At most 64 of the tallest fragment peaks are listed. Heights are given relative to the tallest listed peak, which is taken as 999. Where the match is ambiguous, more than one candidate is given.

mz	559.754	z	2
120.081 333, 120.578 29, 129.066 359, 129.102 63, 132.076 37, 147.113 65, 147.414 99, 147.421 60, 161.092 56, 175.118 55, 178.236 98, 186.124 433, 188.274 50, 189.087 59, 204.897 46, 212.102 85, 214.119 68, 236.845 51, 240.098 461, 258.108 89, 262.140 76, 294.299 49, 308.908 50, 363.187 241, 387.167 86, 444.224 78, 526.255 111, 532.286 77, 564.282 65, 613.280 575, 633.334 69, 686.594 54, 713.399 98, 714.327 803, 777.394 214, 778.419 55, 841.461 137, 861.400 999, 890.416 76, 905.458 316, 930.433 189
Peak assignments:
147.11  y1
262.14  y2
363.19  y3
526.26  y4
613.28  y5
714.33  y6
861.40  y7
258.11  b2
129.10  y1-18
240.10  b2-18
387.17  b3-18
161.09  internal-TS-28
189.09  internal-TS
120.08  immonium F
Top hit: EQFTSYTDK - 99%
Modifications: none
Elemental formula: C49H71N11O19
Monoisotopic mass: 1117.4928 Da
Share of listed intensity explained: 57%
Protein match: Pentatricopeptide repeat-containing protein 2, mitochondrial-like (LOC113504744, A0A7E5WRQ0)
Precursor neutral mass: 1117.493 Da

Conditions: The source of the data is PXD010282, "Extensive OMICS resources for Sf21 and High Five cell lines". The study covers Spodoptera frugiperda and Trichoplusia ni. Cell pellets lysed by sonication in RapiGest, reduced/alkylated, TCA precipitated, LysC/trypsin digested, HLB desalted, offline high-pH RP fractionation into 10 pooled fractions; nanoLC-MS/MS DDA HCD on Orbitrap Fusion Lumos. Conditions of this sample: strain: High Five; material: cells; extract: tryptic peptides, high pH reversed-phase prefractionated; method: MaxQuant Andromeda peak list, HCD FTMS. enzyme=trypsin. Peaks come from MaxQuant's processed lists, in which most multiply charged fragments are given as 1+.